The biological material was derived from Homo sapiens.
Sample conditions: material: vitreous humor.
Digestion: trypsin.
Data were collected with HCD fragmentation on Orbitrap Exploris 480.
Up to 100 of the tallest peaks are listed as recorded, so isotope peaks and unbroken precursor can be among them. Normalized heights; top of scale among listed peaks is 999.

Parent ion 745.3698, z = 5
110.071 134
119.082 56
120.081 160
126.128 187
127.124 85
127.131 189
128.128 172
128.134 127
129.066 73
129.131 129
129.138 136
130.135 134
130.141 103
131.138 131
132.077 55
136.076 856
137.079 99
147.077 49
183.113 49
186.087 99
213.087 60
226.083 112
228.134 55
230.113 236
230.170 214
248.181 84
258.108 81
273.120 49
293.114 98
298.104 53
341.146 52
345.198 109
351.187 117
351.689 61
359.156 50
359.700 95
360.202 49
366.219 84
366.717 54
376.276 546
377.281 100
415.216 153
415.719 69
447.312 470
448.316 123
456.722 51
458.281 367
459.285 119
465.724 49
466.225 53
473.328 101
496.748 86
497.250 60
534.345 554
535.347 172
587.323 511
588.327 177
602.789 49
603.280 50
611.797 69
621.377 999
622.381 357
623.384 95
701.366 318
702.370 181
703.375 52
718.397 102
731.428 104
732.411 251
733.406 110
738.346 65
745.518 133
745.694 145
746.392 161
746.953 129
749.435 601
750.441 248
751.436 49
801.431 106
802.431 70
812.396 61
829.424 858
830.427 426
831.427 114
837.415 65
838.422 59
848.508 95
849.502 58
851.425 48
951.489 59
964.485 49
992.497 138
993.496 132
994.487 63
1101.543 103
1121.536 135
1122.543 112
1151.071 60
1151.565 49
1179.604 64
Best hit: [+229.1629]-DIENQYETQITQIEHEVSSSGQEVQSSAK[+229.1629]
Match probability: 0.90
PTMs: a TMT 6/10/11-plex tag on the N-terminus and a TMT 6/10/11-plex tag on K29
Elemental formula: C151[13C]8H254N40[15N]2O60
Monoisotopic mass: 3721.8325 Da
Intensity explained: 78%
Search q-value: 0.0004
Protein match: Keratin, type I cytoskeletal 9 (KRT9, P35527)
Precursor neutral mass: 3721.813 Da
Order not fixed by the main ion series: T8-E23
Ions assigned: 110.071 Imm-H | 126.128 reporter ion | 127.124 reporter ion | 127.131 reporter ion | 128.128 reporter ion | 128.134 reporter ion | 129.131 reporter ion | 129.138 reporter ion | 130.135 reporter ion | 130.141 reporter ion | 131.138 reporter ion | 136.076 Imm-Y | 137.079 Imm-Y iso1 | 186.087 internal GQ | 228.134 internal VQ | 230.113 internal TQ | 230.170 whole tag | 258.108 internal QE | 273.120 internal SGQ | 293.114 internal YE | 341.146 internal ETQ-H2O | 345.198 b1 | 359.156 internal ETQ | 366.219 y5-H2O 2+ | 366.717 y5-H2O 2+ iso1 | 376.276 y1 | 377.281 y1 iso1 | 447.312 y2 | 448.316 y2 iso1 | 458.281 b2 | 459.285 b2 iso1 | 534.345 y3 | 535.347 y3 iso1 | 587.323 b3 | 588.327 b3 iso1 | 621.377 y4 | 622.381 y4 iso1 | 623.384 y4 iso2 | 701.366 b4 | 702.370 b4 iso1 | 703.375 b4 iso2 | 731.428 y5-H2O | 732.411 y5-NH3 | 749.435 y5 | 750.441 y5 iso1 | 801.431 a5 | 802.431 a5 iso1 | 812.396 b5-NH3 | 829.424 b5 | 830.427 b5 iso1 | 831.427 b5 iso2 | 848.508 y6 | 992.497 b6 | 993.496 b6 iso1 | 1121.536 b7 | 1122.543 b7 iso1